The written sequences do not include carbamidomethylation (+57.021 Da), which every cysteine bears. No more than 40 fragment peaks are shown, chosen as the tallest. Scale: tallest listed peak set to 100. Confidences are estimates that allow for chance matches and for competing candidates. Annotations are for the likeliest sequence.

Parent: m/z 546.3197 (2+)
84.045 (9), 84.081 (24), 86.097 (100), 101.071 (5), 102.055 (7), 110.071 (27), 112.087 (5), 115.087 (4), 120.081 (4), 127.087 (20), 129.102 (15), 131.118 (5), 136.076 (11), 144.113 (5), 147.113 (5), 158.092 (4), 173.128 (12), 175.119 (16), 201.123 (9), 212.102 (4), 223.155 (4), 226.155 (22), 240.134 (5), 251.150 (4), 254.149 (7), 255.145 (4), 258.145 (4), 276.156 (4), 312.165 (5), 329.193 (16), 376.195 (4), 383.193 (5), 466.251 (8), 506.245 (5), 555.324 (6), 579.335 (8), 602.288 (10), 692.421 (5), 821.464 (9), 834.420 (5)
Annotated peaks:
175.12 y1 +R
329.19 y3 +PG
466.25 y4 +H
579.34 y5 +L
692.42 y6 +I
821.46 y7 +E
158.09 y1-NH3
312.17 y3-NH3
254.15 b2-NH3
383.19 b3-NH3
144.11 a1
223.16 int. LH-CO
251.15 int. LH
84.05 Imm-E-H2O
86.10 Imm-L/I
102.06 Imm-E
110.07 Imm-H
112.09 Imm-R-NH3
Likeliest peptide: K(+43.01)VEILHPGR
Confidence: 50%
Other contenders: (+43.01)-KVEILHPGR, 15%; anything else, 35%
The peaks do not settle the modification site.

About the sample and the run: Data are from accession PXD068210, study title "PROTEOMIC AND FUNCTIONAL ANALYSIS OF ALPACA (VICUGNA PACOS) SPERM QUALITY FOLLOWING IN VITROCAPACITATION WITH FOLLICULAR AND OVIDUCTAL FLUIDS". Sample origin: Vicugna pacos. Conditions of this sample: material: follicular fluid; time: preovulatory (7-9 mm follicles). Enzyme: trypsin. How were the spectra acquired? On Q Exactive, using HCD.